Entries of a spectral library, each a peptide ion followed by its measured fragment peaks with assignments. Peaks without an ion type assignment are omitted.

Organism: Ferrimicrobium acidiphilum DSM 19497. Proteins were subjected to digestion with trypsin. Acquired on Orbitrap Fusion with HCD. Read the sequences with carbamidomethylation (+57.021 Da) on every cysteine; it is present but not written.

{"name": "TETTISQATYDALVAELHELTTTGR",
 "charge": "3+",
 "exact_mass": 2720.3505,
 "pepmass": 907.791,
 "data": [[203.103, 0.126, "a2+"], [231.098, 0.136, "b2+"], [314.135, 0.051, "b3-H2O+"], [332.147, 0.047, "b3+"], [415.184, 0.244, "b4-H2O+"], [433.192, 0.074, "b4+"], [528.269, 0.112, "b5-H2O+"], [546.277, 0.061, "b5+"], [777.413, 0.084, "y7+"], [813.435, 0.052, "y15++"], [894.967, 0.083, "y16++"], [914.469, 0.123, "y8+"], [945.488, 0.176, "y17++"], [945.988, 0.275, "y17++ iso1"], [981.006, 0.292, "y18++"], [1027.557, 0.093, "y9+"], [1045.035, 0.111, "y19++"], [1045.537, 0.207, "y19++ iso1"], [1079.547, 0.072, "y20-H2O++"], [1080.046, 0.113, "y20-NH3++"], [1088.552, 0.584, "y20++"], [1089.052, 1.000, "y20++ iso1"], [1138.577, 0.063, "y10-H2O+"], [1156.601, 0.109, "y10+"], [1195.616, 0.074, "y22++"], [1196.115, 0.126, "y22++ iso1"], [1227.636, 0.268, "y11+"], [1246.136, 0.087, "y23++"], [1326.704, 0.125, "y12+"], [1327.703, 0.135, "y12+ iso1"], [1439.789, 0.066, "y13+"]]}
Conf.: high